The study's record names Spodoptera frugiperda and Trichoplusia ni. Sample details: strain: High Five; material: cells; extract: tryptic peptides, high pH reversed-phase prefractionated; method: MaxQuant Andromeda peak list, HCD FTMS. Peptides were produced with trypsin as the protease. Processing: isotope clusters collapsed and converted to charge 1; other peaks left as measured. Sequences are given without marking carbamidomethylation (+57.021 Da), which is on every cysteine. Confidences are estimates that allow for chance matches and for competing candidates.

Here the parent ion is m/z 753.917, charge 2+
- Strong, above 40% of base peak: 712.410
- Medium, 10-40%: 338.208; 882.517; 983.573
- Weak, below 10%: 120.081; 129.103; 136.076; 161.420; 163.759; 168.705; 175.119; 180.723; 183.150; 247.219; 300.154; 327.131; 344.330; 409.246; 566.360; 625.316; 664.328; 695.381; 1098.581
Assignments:
m/z 175.119: y1
m/z 712.410: y6
m/z 882.517: y8
m/z 983.573: y9
m/z 1098.581: y10
m/z 338.208: b3
m/z 409.246: b4
m/z 625.316: b6
m/z 695.381: y6-NH3
m/z 664.328: b7-H2O
m/z 300.154: int. LAD
Top candidate: [Gln->pyro-Glu]-QLLADTGIPLQQAR (prob. 0.90)
Modified residues: cyclisation to pyroglutamate on the N-terminus | Calculated monoisotopic mass: 1505.8202 Da | Bonds covered: 6 of 13 | Neutral mass: 1505.819 Da | Residues the ladder does not order: Q1-L3, G7-I8, P9-A13